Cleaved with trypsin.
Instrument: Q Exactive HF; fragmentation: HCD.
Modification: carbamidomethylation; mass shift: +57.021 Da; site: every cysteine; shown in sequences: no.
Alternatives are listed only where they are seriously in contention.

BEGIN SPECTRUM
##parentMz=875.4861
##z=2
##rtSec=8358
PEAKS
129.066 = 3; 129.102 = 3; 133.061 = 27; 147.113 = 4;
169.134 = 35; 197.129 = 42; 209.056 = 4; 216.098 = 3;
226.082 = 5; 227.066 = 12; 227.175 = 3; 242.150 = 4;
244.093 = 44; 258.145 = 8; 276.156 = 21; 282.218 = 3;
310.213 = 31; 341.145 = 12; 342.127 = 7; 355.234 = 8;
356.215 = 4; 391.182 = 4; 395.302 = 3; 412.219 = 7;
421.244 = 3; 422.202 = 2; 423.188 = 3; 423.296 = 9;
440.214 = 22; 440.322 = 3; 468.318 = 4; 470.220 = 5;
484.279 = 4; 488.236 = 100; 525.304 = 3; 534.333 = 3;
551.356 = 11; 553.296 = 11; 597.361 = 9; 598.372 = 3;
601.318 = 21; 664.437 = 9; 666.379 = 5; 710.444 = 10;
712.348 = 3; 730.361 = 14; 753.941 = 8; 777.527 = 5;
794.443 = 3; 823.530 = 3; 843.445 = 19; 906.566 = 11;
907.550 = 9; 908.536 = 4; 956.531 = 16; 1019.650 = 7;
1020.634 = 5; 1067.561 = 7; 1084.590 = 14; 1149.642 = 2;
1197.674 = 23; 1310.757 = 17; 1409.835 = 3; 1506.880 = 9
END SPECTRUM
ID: DQPVILQLLEIPDEK
Chance of being right: 99%
Also possible: nothing close
Calculated monoisotopic mass: 1748.9560 Da
Precursor error: +0.9 ppm
Explained intensity: 84%
Cleavages seen: 13 of 14
Interpreted peaks:
y1	147.113
y2	276.156
y3	391.182
y4	488.236
y5	601.318
y6	730.361
y7	843.445
y8	956.531
y9	1084.590
y10	1197.674
y11	1310.757
y12	1409.835
y13	1506.880
y13++	753.941
b2	244.093
b3	341.145
b4	440.214
b5	553.296
b6	666.379
b7	794.443
b10	1149.642
y1-H2O	129.102
y2-H2O	258.145
y4-H2O	470.220
y6-H2O	712.348
y9-NH3	1067.561
b2-H2O	226.082
b2-NH3	227.066
b4-H2O	422.202
b4-NH3	423.188
a2	216.098
a4	412.219
a5	525.304
internal-PV-CO	169.134
internal-PV	197.129
internal-IL	227.175
internal-LQ	242.150
internal-PVI	310.213
internal-PDE	342.127
internal-ILQ	355.234
internal-PVIL	423.296
internal-ILQL	468.318
internal-QLLE	484.279
internal-PVILQ	551.356
internal-PVILQL	664.437